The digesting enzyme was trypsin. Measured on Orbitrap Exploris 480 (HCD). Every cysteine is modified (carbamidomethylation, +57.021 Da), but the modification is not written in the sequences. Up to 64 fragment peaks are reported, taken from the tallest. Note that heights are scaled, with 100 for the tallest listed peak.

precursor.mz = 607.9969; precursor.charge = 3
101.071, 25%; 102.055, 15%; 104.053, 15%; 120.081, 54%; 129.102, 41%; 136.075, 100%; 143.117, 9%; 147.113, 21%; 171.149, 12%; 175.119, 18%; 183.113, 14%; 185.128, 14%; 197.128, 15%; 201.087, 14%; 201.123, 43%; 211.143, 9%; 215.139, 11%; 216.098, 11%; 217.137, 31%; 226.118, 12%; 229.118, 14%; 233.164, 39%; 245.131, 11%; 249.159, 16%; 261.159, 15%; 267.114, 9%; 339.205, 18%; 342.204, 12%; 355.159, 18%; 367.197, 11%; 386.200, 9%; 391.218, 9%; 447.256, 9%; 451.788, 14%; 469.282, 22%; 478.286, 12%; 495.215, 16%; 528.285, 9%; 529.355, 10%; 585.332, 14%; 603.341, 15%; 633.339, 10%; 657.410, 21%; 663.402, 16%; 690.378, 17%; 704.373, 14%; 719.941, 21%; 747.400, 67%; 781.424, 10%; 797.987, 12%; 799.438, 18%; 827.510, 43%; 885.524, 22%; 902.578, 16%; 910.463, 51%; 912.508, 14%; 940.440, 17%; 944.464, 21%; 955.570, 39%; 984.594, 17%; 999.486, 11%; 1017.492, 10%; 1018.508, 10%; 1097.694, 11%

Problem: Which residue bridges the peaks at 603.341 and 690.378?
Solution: The spacing of 87.037 matches serine (S), whose residue mass is 87.032.

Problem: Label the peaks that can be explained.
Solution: [(147.113, "y1 +K"), (603.341, "y5"), (690.378, "y6 +S"), (747.400, "y7 +G"), (910.463, "y8 +Y"), (245.131, "b2 +ML"), (528.285, "b5 +SPV"), (799.438, "b8 +LSA"), (129.102, "y1-H2O"), (386.200, "y3-NH3"), (585.332, "y5-H2O"), (781.424, "b8-H2O"), (217.137, "a2"), (101.071, "imm(Q)"), (104.053, "imm(M)"), (136.075, "imm(Y)")]

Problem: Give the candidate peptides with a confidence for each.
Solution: MLSPVLSALYGSSLQQK
How sure: very high